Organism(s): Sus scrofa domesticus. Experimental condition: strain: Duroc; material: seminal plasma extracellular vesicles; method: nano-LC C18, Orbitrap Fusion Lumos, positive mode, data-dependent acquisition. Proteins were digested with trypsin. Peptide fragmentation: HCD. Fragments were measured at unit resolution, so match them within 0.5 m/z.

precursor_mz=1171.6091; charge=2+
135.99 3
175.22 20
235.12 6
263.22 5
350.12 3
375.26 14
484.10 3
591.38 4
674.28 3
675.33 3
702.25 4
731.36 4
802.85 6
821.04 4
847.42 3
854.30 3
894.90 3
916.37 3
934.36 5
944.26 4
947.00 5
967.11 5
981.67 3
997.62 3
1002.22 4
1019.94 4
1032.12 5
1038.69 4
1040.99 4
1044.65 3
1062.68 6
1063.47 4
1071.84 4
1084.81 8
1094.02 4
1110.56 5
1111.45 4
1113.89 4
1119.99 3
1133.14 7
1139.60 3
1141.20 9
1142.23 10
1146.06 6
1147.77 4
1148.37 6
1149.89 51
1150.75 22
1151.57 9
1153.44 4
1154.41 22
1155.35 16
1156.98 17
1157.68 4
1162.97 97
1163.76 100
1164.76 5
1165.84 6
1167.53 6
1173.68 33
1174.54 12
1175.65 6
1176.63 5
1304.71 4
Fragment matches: precursor-H2O 2+ at 1162.97 | y1 at 175.22 | y3 at 375.26 | a2 at 235.12 | y9 at 1062.68 | b11 at 1167.53 | y8 at 934.36 | b2 at 263.22 | y11 at 1304.71 | b10 at 1038.69 | y10-H2O at 1157.68 | y5 at 591.38 | b3 at 350.12 | y8-H2O at 916.37 | Y immonium at 135.99 | a11 at 1139.60 | a9 at 854.30 | y7 at 847.42 | y9-H2O at 1044.65
Hits:
* VYSTSVTGSREIKSQQSEVTR (very strong)
Mods: none | Theoretical neutral mass: 2341.1874 Da | Matched intensity: 30% | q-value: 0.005 | From protein: SH3 domain-binding glutamic acid-rich-like protein (SH3BGRL3, A0A286ZWS0) | Location: 6-26 | Taxon: Sus scrofa